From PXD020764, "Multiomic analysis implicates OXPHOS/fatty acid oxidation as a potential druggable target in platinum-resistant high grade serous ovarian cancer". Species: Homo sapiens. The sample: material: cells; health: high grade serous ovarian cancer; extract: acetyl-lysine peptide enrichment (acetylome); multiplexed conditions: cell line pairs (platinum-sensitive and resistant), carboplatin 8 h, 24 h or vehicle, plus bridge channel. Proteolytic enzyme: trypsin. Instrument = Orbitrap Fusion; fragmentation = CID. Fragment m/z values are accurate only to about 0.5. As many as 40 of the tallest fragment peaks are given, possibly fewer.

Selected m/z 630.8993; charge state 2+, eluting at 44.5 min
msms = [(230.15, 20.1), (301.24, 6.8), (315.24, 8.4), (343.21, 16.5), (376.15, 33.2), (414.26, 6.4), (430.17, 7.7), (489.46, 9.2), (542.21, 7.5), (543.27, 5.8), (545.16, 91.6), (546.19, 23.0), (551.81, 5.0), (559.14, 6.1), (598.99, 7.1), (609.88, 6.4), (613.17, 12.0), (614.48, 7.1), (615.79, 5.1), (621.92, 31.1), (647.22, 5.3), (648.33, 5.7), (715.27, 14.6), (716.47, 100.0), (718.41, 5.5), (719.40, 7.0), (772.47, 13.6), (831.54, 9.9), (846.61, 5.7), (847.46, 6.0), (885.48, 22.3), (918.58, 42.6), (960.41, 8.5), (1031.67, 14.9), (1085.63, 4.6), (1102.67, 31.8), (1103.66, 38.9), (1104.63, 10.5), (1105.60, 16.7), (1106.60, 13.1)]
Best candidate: [+229.1629]-LSDK[+42.0106]GLK[+229.1629]
Conf.: almost certain, 99%
Modified residues: a TMT 6/10/11-plex tag on the N-terminus, acetylation on K4 and a TMT 6/10/11-plex tag on K7 | Theoretical neutral mass: 1259.7855 Da | Mass error: -1.1 ppm | Bond coverage: 6 of 6 | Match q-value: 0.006 | Stretches of unproven order: none
Explained peaks:
716.47  y4
545.16  b3
918.58  y6
376.15  y1
621.92  parent-H2O++
885.48  b6
343.21  b1
715.27  b4
772.47  b5
831.54  y5
489.46  y2
315.24  a1
430.17  b2